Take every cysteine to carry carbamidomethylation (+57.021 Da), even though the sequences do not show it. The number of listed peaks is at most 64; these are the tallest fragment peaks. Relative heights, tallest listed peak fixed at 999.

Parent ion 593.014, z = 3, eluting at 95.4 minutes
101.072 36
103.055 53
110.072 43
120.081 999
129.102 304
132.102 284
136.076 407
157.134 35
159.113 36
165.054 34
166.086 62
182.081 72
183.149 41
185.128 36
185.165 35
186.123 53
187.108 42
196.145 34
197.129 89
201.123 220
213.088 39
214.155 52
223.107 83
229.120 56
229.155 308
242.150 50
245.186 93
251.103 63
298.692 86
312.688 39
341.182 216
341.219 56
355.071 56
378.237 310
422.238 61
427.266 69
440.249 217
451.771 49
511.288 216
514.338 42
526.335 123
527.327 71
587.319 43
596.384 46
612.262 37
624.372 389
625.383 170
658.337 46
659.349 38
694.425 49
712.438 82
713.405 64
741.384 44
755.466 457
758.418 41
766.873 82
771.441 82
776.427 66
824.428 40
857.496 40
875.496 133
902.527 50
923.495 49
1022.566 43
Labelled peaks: 132.102 (y1 +L); 245.186 (y2 +L); 755.466 (y7); 378.237 (y7^2+); 902.527 (y8 +F); 451.771 (y8^2+); 186.123 (b2 +GK); 427.266 (b4 +QL); 526.335 (b5 +V); 712.438 (b7 +VS); 875.496 (b8 +Y); 1022.566 (b9 +F); 694.425 (b7-H2O); 857.496 (b8-H2O); 758.418 (b14-NH3^2+); 157.134 (AL-CO internal); 159.113 (VS-CO internal); 185.128 (AL internal); 187.108 (VS internal); 213.088 (PD internal); 214.155 (QL-CO internal); 223.107 (SY-CO internal); 242.150 (QL internal); 251.103 (SY internal); 341.182 (PDK internal); 341.219 (QLV internal); 440.249 (PDKV internal); 511.288 (PDKVA internal); 624.372 (PDKVAL internal); 101.072 (immonium Q); 120.081 (immonium F); 136.076 (immonium Y)
Sequence: GKQLVVSYFPDKVALL [confident]
Modified residues: none; Theoretical neutral mass: 1776.0186 Da; Matched intensity: 66%; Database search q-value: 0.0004; From protein: Transmembrane protein 41A (TMEM41A, Q96HV5); Organism: Homo sapiens; Order not shown by the fragments: G1-K2, Q3-L4, V6-S7, P10-A14

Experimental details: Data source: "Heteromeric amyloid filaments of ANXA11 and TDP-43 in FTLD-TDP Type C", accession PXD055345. The sample was obtained from Homo sapiens. The digestion used chymotrypsin. The measurements used Q Exactive Plus as the mass spectrometer and HCD for fragmentation.